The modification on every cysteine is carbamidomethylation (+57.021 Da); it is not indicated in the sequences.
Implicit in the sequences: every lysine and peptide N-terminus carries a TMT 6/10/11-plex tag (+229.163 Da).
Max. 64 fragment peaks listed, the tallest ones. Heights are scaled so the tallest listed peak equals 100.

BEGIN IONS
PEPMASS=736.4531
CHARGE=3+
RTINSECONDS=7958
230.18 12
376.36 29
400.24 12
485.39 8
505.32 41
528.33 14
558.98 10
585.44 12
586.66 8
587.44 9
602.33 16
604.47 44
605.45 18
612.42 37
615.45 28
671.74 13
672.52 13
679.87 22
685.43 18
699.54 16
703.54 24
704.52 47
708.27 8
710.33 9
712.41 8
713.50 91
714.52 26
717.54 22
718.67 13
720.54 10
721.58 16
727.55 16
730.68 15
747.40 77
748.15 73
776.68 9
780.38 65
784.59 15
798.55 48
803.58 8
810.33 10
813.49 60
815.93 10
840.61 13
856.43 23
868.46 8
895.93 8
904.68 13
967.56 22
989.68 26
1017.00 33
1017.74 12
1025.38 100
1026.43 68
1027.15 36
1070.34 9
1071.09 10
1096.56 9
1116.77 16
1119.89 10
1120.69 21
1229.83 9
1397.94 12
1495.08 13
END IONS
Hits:
#1 GLQGQPPALFKPQLVR, probability 0.99
Modifications: only the fixed ones
Molecular formula: C97[13C]8H173N25[15N]2O24
Theoretical neutral mass: 2206.3356 Da
Precursor error: +0.9 ppm
Cleavages seen: 11 of 15
Source protein: AP-5 complex subunit beta-1 (AP5B1, Q2VPB7)
Position in protein: 299-314
Organism: Homo sapiens
Neutral mass: 2206.337 Da
Order not shown by the fragments: G1-L2, P7-A8, P12-L14
Annotation:
  400.24 b2+
  485.39 y6++
  528.33 b3+
  558.98 y7++
  585.44 b4+
  612.42 y5+
  615.45 y8++
  685.43 a5+
  699.54 y10++
  713.50 b5+
  714.52 b5+ isotope
  730.68 p-H2O+++
  748.15 y11++
  798.55 b11++
  810.33 b6+
  840.61 y13++
  904.68 y14++
  967.56 b14++
  1017.00 b15++
  1116.77 y7+
  1229.83 y8+
  1397.94 y10+
  1495.08 y11+

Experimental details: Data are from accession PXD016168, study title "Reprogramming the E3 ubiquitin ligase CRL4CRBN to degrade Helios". The analysed material came from Homo sapiens. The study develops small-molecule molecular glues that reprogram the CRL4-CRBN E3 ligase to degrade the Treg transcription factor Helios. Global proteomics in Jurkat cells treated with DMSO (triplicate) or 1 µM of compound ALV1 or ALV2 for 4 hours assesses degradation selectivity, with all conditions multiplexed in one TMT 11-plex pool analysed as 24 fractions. Cleavage enzyme: trypsin. Recorded with CID fragmentation (instrument: Orbitrap Fusion Lumos). Expect fragment mass errors of up to 0.5 m/z.